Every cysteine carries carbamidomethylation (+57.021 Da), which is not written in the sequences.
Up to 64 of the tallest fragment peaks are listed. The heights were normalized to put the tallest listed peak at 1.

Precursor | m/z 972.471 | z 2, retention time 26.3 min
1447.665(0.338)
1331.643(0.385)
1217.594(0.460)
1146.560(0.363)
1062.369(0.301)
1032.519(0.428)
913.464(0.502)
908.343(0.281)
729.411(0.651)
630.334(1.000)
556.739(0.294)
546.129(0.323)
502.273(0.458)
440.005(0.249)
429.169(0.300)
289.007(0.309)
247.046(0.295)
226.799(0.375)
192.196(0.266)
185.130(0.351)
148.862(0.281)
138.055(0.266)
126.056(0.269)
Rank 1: LAANQDNANTW(+15.99)VQNNVR (medium, 75%) or something else (very low, 25%)
Peak assignments:
1447.665(0.338) [unknown]
1331.643(0.385) [y11]
1217.594(0.460) [y10]
1146.560(0.363) [y9]
1062.369(0.301) [unknown]
1032.519(0.428) [y8]
913.464(0.502) [unknown]
908.343(0.281) [unknown]
729.411(0.651) [y6]
630.334(1.000) [y5]
556.739(0.294) [unknown]
546.129(0.323) [unknown]
502.273(0.458) [y4]
440.005(0.249) [unknown]
429.169(0.300) [internal ANQD]
289.007(0.309) [unknown]
247.046(0.295) [unknown]
226.799(0.375) [unknown]
192.196(0.266) [unknown]
185.130(0.351) [b2]
148.862(0.281) [unknown]
138.055(0.266) [unknown]
126.056(0.269) [unknown]

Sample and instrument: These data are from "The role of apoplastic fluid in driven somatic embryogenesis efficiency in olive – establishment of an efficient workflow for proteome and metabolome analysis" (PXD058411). The origin of the sample is Olea europaea subsp. europaea. The sample: strain: cultivar Galega vulgar, embryogenic line; material: conditioned culture medium (secretome). The proteins underwent trypsin digestion. Measurements were performed with Orbitrap Exploris 240 as the instrument.